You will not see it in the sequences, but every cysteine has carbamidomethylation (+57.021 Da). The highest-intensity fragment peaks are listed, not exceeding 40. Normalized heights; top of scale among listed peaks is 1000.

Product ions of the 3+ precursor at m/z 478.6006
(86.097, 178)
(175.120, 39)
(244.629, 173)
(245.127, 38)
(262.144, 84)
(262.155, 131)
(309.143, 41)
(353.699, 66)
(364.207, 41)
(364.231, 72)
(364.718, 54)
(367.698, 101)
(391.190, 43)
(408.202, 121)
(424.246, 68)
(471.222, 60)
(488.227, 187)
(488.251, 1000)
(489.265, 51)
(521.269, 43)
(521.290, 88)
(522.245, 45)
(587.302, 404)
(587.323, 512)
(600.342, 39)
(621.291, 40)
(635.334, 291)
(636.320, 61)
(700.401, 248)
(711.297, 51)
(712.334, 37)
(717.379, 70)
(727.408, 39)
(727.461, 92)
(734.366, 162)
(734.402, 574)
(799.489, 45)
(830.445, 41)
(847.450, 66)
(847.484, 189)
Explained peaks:
86.097  Imm-L/I
175.120  y1
244.629  y4++
245.127  y2-NH3
262.155  y2
367.698  b7++
391.190  y3
408.202  b4
424.246  b8++
471.222  y4-NH3
488.251  y4
521.290  b5
587.323  y5
635.334  b6
700.401  y6
717.379  b7-NH3
734.402  b7
799.489  y7
830.445  b8-NH3
847.484  b8
Proposed peptides:
1. GHNVINVIVPESR (99%)
Share of listed intensity explained: 71%
Bonds covered: 9 of 12
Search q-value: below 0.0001
Species: Homo sapiens
Neutral mass: 1432.780 Da

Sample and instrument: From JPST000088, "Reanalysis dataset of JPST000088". Sample: Homo sapiens. enzyme=trypsin. Instrument used: TripleTOF 5600.